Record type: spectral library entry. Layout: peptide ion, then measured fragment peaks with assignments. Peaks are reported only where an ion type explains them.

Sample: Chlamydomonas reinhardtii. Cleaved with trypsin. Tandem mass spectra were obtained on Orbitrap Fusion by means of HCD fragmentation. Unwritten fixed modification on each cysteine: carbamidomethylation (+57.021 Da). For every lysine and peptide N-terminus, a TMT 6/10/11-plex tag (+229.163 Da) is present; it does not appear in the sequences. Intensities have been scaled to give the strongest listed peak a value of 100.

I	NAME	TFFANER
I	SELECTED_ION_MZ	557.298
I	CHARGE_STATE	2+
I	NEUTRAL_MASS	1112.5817
# ProductMz,rel. int.,Annotation
112.087,7,R-NH3 immonium
120.081,15,F immonium
158.092,20,y1-NH3
175.119,100,y1
230.170,71,tag ion
287.136,7,y2-NH3
303.223,7,a1
331.219,22,b1
401.179,11,y3-NH3
478.289,32,b2
548.297,22,parent-H2O²⁺
548.787,18,parent-NH3²⁺
597.361,9,a3
625.354,53,b3
636.306,15,y5
668.400,7,a4
696.393,44,b4
782.440,8,a5
783.376,39,y6
810.437,46,b5
911.481,16,a6
939.474,44,b6
Confidence: very strong, 99%